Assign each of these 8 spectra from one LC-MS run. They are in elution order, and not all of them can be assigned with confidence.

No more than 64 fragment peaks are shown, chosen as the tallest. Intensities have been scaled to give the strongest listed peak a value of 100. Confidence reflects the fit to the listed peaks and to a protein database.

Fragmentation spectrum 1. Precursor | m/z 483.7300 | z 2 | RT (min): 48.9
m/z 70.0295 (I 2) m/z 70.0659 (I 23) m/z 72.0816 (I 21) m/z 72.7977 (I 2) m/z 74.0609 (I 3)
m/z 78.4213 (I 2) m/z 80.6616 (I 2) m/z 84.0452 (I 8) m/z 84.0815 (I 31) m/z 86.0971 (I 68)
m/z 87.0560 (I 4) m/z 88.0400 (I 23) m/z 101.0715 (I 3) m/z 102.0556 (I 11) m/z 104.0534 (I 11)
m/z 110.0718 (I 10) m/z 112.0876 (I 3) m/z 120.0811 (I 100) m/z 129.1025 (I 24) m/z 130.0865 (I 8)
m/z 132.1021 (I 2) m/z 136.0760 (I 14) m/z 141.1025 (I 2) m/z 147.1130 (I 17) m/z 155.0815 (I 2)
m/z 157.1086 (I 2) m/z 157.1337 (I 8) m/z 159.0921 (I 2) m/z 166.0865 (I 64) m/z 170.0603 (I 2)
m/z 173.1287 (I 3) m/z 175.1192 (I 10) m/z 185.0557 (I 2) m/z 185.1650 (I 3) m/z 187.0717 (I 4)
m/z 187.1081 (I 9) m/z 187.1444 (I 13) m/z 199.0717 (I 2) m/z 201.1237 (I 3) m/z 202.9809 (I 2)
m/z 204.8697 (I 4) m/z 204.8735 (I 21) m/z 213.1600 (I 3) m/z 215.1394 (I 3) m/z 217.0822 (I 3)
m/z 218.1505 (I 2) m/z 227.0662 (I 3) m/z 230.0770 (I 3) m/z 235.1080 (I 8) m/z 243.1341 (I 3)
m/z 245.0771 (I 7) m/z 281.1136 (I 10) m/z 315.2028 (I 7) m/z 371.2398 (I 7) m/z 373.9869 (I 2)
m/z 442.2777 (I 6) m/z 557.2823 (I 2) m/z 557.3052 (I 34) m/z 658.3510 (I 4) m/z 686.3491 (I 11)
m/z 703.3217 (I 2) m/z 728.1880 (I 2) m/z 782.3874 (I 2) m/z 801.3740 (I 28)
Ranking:
#1 RTIADEDF | 0.95
Share of listed intensity explained: 59% | Bond coverage: 5 of 7 | Precursor neutral mass: 965.445 Da | Order not shown by the fragments: R1-I3
Fragment assignments: 166.0865 y1; 281.1136 y2; 371.2398 b3; 442.2777 b4; 557.3052 b5; 686.3491 b6; 801.3740 b7; 658.3510 a6; 187.0717 int(AD); 187.1444 int(TI-28); 215.1394 int(TI); 217.0822 int(DE-28); 227.0662 int(DE-18); 245.0771 int(DE); 74.0609 imm. T; 84.0452 imm. E-18; 86.0971 imm. L/I; 88.0400 imm. D; 102.0556 imm. E; 112.0876 imm. R-17; 120.0811 imm. F

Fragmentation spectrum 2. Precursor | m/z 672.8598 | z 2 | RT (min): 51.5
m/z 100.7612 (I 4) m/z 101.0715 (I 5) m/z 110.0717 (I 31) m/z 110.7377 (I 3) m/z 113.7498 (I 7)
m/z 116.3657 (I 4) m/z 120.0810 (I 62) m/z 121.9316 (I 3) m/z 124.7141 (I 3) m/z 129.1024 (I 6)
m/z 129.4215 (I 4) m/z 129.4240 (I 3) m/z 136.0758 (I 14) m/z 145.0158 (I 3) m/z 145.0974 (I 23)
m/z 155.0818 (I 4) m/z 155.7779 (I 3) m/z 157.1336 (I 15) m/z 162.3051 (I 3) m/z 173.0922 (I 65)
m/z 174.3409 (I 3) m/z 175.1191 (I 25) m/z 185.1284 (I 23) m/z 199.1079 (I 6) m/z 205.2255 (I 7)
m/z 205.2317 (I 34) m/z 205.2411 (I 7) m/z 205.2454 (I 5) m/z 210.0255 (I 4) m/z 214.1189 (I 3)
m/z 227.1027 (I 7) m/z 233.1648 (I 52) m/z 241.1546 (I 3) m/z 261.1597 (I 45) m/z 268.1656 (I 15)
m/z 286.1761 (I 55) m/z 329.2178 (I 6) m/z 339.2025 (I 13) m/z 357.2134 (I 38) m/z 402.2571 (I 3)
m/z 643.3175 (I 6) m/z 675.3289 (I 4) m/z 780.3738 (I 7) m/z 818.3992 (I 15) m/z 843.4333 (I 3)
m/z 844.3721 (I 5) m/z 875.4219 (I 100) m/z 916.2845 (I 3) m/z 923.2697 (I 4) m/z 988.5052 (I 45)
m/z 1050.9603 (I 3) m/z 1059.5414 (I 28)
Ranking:
#1 TALAIGSAQEVQ(deam)R | 0.60
#2 TALAIGSAQ(deam)EVQR | 0.35
Positional isomers that this scan does not fully resolve.
Precursor neutral mass: 1343.705 Da
Fragment assignments (best match): 175.1191 y1; 818.3992 y7; 875.4219 y8; 988.5052 y9; 1059.5414 y10; 173.0922 b2; 286.1761 b3; 357.2134 b4; 155.0818 b2-18; 268.1656 b3-18; 339.2025 b4-18; 145.0974 a2; 329.2178 a4; 157.1336 int(AL-28); 185.1284 int(AL); 101.0715 imm. Q

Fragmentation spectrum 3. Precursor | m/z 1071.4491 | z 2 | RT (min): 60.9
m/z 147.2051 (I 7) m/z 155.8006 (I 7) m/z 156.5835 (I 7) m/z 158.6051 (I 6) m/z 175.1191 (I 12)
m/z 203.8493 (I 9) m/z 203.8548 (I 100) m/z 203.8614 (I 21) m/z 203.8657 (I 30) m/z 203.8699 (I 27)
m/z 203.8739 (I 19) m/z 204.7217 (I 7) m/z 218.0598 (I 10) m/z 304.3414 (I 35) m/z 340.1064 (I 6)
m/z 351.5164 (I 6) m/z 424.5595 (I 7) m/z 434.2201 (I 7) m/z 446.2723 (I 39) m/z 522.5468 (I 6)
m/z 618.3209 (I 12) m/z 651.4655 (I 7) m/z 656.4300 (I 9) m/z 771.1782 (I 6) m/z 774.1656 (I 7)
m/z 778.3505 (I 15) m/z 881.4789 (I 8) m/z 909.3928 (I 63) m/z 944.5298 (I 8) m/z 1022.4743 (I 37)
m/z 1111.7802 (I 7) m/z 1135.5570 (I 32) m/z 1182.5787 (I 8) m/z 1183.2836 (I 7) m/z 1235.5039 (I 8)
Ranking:
#1 GC(cam)ESSDDQQLIMC(cam)GDGTIR | 0.90
Share of listed intensity explained: 37% | Bond coverage: 8 of 18 | Precursor neutral mass: 2140.884 Da | Order not shown by the fragments: G1-C2, E3-Q9, G14-D15, G16-I18
Fragment assignments: 175.1191 y1; 446.2723 y4; 618.3209 y6; 778.3505 y7; 909.3928 y8; 1022.4743 y9; 1135.5570 y10; 218.0598 b2

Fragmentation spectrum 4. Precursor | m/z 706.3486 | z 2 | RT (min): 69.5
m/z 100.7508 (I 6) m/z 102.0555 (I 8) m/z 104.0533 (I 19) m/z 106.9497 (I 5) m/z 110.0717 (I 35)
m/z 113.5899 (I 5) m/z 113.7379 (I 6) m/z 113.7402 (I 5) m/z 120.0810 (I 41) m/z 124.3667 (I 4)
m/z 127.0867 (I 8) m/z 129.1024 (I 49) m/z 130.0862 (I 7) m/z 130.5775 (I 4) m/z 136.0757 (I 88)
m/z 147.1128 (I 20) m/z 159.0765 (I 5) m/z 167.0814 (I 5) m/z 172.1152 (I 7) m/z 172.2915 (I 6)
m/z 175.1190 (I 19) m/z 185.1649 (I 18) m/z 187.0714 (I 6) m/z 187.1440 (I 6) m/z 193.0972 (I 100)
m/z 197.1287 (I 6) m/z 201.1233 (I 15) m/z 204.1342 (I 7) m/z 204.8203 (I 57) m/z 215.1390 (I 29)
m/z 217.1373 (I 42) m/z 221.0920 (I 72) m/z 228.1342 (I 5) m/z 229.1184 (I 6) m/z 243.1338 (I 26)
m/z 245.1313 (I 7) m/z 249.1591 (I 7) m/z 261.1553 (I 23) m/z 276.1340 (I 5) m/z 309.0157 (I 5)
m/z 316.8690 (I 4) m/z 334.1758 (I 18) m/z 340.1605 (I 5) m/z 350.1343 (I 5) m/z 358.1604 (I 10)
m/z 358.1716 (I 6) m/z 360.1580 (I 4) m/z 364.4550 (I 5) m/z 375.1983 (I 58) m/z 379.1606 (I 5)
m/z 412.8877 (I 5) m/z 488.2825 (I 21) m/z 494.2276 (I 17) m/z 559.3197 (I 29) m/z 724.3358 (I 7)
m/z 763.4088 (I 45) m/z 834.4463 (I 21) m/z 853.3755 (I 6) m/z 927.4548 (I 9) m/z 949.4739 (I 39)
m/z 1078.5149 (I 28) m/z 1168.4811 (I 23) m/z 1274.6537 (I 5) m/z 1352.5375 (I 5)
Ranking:
#1 GYLEDAGFAINGGK | 0.99
Share of listed intensity explained: 66% | Bond coverage: 11 of 13 | Precursor neutral mass: 1410.683 Da | Order not shown by the fragments: G1-Y2, G7-F8
Fragment assignments: 147.1128 y1; 204.1342 y2; 261.1553 y3; 375.1983 y4; 488.2825 y5; 559.3197 y6; 763.4088 y8; 834.4463 y9; 949.4739 y10; 1078.5149 y11; 221.0920 b2; 334.1758 b3; 853.3755 b8; 129.1024 y1-18; 130.0862 y1-17; 358.1716 y4-17; 193.0972 a2; 159.0765 int(DA-28); 187.0714 int(DA); 215.1390 int(LE-28); 228.1342 int(IN); 243.1338 int(LE); 276.1340 int(AGF); 358.1604 int(LED); 102.0555 imm. E; 120.0810 imm. F; 136.0757 imm. Y

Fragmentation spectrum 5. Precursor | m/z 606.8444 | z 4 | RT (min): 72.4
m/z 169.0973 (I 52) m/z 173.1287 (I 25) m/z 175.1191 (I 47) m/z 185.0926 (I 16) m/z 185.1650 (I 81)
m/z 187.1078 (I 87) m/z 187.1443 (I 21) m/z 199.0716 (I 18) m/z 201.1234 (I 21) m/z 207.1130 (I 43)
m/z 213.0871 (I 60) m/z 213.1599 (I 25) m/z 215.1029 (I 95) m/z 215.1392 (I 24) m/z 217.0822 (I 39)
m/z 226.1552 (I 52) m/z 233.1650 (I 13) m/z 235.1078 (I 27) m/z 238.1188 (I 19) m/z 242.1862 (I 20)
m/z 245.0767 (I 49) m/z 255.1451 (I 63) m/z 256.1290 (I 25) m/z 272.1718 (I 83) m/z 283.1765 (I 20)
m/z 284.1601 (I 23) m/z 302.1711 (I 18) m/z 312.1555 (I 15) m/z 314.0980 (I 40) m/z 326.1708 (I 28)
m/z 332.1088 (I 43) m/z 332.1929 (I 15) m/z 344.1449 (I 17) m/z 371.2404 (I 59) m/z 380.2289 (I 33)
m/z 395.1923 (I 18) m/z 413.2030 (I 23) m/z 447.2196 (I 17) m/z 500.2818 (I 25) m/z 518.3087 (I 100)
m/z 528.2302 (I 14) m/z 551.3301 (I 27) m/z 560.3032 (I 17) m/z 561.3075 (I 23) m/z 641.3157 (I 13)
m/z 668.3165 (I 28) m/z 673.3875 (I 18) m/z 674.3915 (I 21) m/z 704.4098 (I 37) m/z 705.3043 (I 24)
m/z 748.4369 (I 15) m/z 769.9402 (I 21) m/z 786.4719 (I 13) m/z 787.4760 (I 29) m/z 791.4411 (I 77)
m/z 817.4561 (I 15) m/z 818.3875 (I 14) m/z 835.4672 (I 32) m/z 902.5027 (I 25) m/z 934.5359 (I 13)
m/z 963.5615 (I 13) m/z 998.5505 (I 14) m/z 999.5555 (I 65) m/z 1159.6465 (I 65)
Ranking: unidentified
Precursor neutral mass: 2423.348 Da

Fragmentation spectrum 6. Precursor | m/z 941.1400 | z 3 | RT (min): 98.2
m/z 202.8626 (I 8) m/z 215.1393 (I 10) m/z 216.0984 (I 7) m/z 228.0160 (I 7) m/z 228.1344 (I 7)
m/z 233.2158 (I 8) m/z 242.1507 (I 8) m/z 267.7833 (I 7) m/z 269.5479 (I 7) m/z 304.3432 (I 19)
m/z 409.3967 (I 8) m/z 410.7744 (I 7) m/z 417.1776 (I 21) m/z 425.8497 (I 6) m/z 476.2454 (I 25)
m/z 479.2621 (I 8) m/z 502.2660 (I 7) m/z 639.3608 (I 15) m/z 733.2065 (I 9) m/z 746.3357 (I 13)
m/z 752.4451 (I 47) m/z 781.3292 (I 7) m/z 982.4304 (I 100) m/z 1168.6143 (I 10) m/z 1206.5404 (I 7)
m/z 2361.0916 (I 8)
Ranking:
#1 VLHAAFIPFGDITDVQIPMDYSNQK isolated at M+2 | 0.50
#2 VLHAAFIPFGDITDVQ(deam)IPMDYSNQK isolated at M+1 | 0.10
The extra dalton could be deamidation or an isotope peak.
Precursor neutral mass: 2820.398 Da (M+2 peak)
Fragment assignments (best match): 476.2454 y4; 982.4304 y8; 639.3608 b6; 752.4451 b7; 1168.6143 b11; 1206.5404 y10-17; 215.1393 int(IT); 228.1344 int(VQ); 242.1507 int(QI); 417.1776 int(PFGD)

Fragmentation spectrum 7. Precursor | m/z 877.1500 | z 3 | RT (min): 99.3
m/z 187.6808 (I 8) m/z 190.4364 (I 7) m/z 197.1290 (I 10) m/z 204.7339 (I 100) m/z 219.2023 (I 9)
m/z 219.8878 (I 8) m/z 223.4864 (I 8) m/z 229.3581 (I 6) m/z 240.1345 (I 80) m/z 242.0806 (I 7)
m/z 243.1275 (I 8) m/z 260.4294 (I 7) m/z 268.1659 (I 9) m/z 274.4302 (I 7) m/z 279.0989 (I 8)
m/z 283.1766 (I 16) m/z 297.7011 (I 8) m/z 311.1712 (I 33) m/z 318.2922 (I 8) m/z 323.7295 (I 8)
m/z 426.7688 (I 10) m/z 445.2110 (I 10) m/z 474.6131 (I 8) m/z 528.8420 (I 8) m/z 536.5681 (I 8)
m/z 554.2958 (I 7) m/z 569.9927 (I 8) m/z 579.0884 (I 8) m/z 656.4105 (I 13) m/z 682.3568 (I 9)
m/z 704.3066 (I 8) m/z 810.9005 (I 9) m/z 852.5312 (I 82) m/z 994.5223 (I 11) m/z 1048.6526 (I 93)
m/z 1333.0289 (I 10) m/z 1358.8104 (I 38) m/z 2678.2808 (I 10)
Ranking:
#1 EMAILN(deam)GIEEAVPAAAPVPVATPVLR | 0.55
Precursor neutral mass: 2628.428 Da
Fragment assignments: 656.4105 y6; 852.5312 y8; 426.7688 y8(2+); 1048.6526 y10; 1358.8104 y14; 445.2110 b4; 240.1345 int(PAA); 268.1659 int(AVP); 311.1712 int(PAAA)

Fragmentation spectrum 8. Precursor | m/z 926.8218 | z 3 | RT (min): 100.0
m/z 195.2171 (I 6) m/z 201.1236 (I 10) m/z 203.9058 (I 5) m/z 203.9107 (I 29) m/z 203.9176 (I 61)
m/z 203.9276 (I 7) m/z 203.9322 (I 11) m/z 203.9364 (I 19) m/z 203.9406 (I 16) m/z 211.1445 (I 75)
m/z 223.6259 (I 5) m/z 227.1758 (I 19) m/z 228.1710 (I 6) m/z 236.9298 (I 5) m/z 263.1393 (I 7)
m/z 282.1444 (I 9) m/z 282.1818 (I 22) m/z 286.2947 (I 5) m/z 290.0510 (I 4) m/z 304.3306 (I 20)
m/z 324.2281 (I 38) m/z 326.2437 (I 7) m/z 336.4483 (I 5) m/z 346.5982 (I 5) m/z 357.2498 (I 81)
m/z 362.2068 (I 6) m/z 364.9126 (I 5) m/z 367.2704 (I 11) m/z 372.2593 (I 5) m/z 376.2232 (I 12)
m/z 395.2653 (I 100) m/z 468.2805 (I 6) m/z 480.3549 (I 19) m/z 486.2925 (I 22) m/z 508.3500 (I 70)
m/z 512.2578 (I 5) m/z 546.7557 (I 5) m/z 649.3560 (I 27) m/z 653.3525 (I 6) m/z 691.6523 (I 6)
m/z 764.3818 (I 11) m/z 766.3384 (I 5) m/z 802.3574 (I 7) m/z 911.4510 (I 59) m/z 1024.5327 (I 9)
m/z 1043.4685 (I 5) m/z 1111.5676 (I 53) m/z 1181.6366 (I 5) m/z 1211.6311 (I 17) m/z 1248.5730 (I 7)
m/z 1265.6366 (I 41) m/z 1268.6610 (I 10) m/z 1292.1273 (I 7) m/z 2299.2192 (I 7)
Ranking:
#1 PLIAIPTTAGTGSETTGVSIFDYEPLK | 0.90
Share of listed intensity explained: 62% | Bond coverage: 11 of 26 | Precursor neutral mass: 2777.444 Da | Order not shown by the fragments: P1-L2, P6-V18, P25-K27
Fragment assignments: 357.2498 y3; 486.2925 y4; 649.3560 y5; 764.3818 y6; 911.4510 y7; 1024.5327 y8; 1111.5676 y9; 211.1445 b2; 324.2281 b3; 395.2653 b4; 508.3500 b5; 468.2805 y4-18; 367.2704 a4; 480.3549 a5; 201.1236 int(SI); 227.1758 int(LI); 282.1818 int(AIP)

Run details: The protease used was trypsin. Which instrument? Q Exactive.